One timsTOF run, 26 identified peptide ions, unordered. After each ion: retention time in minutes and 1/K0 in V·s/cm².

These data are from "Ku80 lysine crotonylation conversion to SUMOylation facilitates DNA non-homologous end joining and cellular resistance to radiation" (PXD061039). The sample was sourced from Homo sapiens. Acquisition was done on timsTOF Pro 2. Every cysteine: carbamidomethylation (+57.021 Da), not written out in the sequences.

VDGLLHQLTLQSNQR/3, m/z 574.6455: 37.8 min, 1/K0 0.837
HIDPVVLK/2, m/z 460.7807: 13.9 min, 1/K0 0.891
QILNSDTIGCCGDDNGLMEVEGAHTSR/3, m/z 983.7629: 43.1 min, 1/K0 1.028
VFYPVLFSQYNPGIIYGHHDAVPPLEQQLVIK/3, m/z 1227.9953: 79.2 min, 1/K0 1.209
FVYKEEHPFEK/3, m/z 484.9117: 11.2 min, 1/K0 0.803
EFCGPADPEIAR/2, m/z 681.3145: 25.3 min, 1/K0 0.963
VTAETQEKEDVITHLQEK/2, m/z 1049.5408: 17.6 min, 1/K0 1.229
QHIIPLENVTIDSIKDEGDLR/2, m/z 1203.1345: 53.7 min, 1/K0 1.290
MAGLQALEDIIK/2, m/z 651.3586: 73.6 min, 1/K0 0.960
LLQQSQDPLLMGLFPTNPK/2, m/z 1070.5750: 78.0 min, 1/K0 1.237
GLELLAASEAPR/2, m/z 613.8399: 39.9 min, 1/K0 0.989
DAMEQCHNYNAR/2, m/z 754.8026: 5.7 min, 1/K0 0.998
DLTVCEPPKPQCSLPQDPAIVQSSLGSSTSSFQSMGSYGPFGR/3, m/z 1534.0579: 74.5 min, 1/K0 1.223
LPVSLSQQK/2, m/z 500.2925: 16.4 min, 1/K0 0.846
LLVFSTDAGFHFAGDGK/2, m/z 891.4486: 60.5 min, 1/K0 1.190
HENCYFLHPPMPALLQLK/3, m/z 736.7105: 62.3 min, 1/K0 0.980
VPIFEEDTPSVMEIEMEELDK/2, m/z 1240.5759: 80.0 min, 1/K0 1.308
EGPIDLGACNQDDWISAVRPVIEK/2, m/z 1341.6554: 68.4 min, 1/K0 1.347
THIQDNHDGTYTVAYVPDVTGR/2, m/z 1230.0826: 31.0 min, 1/K0 1.302
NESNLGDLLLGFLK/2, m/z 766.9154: 86.3 min, 1/K0 1.038
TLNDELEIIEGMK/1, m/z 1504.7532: 64.6 min, 1/K0 0.831
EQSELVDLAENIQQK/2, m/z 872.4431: 50.3 min, 1/K0 1.101
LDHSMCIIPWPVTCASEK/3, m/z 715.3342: 60.7 min, 1/K0 0.874
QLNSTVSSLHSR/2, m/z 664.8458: 7.4 min, 1/K0 0.988
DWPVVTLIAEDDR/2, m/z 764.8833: 76.3 min, 1/K0 1.043
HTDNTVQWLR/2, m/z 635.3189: 17.8 min, 1/K0 0.952